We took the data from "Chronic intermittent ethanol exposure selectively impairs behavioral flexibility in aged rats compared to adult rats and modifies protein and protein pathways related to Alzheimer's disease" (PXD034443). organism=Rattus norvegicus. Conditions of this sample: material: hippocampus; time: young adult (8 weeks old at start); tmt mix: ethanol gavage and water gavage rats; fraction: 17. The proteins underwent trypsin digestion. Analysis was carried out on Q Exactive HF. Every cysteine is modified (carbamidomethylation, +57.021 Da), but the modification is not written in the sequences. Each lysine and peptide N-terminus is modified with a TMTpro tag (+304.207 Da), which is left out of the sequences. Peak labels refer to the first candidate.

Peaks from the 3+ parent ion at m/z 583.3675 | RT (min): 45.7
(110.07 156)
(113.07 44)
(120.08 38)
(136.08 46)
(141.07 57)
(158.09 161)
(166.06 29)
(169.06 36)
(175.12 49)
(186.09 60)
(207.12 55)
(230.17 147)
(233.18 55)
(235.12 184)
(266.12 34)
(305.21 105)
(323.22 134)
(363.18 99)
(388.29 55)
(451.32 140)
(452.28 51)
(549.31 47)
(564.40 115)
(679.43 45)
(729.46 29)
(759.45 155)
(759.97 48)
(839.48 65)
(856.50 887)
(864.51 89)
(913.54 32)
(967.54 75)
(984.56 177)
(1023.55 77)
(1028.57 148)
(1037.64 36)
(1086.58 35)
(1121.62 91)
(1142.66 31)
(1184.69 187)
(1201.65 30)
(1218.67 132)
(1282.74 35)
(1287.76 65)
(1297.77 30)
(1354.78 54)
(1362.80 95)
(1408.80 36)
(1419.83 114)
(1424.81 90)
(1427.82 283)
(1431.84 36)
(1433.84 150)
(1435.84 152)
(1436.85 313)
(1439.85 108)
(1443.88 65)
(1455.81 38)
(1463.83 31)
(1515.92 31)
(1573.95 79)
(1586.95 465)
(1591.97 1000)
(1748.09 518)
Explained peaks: 451.32 y1, 564.40 y2, 679.43 y3, 864.51 y5, 452.28 b1, 1184.69 b5, 1297.77 b6, 1748.09 p, 120.08 imm F, 305.21 intact tag
Candidate: FKGQDLK
Chance of being right: 0.90
Modified residues: only the fixed ones | Calculated mass: 1747.0814 Da | Cleavages seen: 5 of 6 | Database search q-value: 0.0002 | Measured neutral mass: 1747.081 Da